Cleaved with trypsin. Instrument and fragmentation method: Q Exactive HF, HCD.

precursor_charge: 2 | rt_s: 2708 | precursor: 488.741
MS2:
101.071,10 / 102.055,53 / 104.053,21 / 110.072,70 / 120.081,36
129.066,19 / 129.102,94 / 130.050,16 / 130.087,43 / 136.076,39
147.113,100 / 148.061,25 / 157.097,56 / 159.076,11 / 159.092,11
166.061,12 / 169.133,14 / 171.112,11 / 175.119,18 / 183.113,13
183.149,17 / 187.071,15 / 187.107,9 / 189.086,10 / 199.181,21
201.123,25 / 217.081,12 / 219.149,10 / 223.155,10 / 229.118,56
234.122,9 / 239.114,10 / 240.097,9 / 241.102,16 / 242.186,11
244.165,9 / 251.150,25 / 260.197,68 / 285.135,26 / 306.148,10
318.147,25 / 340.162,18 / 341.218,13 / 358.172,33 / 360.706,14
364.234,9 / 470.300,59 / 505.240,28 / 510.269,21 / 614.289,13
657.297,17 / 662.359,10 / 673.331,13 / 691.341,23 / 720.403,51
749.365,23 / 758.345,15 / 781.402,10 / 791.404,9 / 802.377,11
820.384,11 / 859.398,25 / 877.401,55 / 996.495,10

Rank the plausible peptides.
VGESVFHTT, very high

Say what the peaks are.
102.055: y1-H2O
110.072: imm H
120.081: imm F
129.102: a2
157.097: b2
340.162: y3-H2O
358.172: y3
505.240: y4
673.331: y6-H2O
691.341: y6
802.377: y7-H2O
820.384: y7
859.398: y8-H2O
877.401: y8